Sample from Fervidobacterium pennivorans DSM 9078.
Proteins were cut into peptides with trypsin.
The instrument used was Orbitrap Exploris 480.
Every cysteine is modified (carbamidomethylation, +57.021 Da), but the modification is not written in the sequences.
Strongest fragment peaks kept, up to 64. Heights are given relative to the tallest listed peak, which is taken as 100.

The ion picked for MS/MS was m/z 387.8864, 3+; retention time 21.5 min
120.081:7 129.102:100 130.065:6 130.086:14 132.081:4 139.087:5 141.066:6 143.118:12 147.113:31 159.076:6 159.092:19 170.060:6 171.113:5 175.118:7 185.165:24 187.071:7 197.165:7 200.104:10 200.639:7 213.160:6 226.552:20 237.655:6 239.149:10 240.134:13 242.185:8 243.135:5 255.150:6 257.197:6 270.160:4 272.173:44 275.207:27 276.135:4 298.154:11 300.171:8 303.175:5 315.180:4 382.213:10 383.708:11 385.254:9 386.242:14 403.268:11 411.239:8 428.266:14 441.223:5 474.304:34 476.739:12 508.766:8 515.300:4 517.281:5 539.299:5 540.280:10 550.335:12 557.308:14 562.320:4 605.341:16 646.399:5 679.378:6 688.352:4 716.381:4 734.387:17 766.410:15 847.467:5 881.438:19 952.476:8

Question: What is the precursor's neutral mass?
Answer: Evaluating 3 × (m/z − 1.00728) gives 1160.637 Da.

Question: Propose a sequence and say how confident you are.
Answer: KWIEMAQKK (prob. 0.99)

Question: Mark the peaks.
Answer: 147.11 [y1], 275.21 [y2], 403.27 [y3], 474.30 [y4], 237.66 [y4(2+)], 605.34 [y5], 303.18 [y5(2+)], 734.39 [y6], 847.47 [y7], 517.28 [y8(2+)], 315.18 [b2], 428.27 [b3], 557.31 [b4], 688.35 [b5], 129.10 [y1-18], 130.09 [y1-17], 257.20 [y2-18], 385.25 [y3-18], 386.24 [y3-17], 716.38 [y6-18], 508.77 [y8-17(2+)], 298.15 [b2-17], 411.24 [b3-17], 539.30 [b4-18], 540.28 [b4-17], 382.21 [parent-17(3+)], 159.09 [immonium W]
Probably mixed in: IVADSEFQKK (3+), giving 213.16 [b2], 550.34 [y4], 679.38 [y5], 766.41 [y6], 881.44 [y7], 952.48 [y8]